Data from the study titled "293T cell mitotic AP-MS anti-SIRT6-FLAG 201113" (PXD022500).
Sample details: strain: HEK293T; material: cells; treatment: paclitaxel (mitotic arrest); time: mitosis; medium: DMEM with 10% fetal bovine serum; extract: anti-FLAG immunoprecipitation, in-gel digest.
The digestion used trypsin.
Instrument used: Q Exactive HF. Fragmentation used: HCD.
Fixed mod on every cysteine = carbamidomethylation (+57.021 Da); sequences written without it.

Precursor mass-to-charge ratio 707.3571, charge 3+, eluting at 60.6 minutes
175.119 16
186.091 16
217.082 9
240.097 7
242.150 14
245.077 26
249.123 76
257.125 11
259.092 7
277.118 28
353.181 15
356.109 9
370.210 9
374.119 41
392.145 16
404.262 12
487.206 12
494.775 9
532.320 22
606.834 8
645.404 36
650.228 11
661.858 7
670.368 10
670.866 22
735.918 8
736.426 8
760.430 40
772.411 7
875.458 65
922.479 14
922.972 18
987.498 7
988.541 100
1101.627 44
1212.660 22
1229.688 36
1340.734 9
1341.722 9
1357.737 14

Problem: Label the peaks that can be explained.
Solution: 175.119 y(1) +R; 404.262 y(3) +TK; 532.320 y(4) +Q; 645.404 y(5) +I; 760.430 y(6) +D; 875.458 y(7) +D; 988.541 y(8) +L; 494.775 y(8)++; 1101.627 y(9) +I; 1229.688 y(10) +Q; 1357.737 y(11) +Q; 735.918 y(12)++ +L; 922.479 y(15)++ +DEE; 277.118 b(2) +FE; 392.145 b(3) +D; 650.228 b(5) +EE; 1212.660 y(10)-NH3; 606.834 y(10)-NH3++; 670.368 y(11)-H2O++; 670.866 y(11)-NH3++; 249.123 a(2); 217.082 ED-CO internal; 242.150 LQ internal; 245.077 ED internal; 257.125 QQ internal; 259.092 EE internal; 356.109 EDE-H2O internal; 370.210 LQQ internal; 374.119 EDE internal; 487.206 DEEL internal; 736.426 y(12)++ isotope

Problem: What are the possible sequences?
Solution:
  FEDEELQQILDDIQTKR, 99%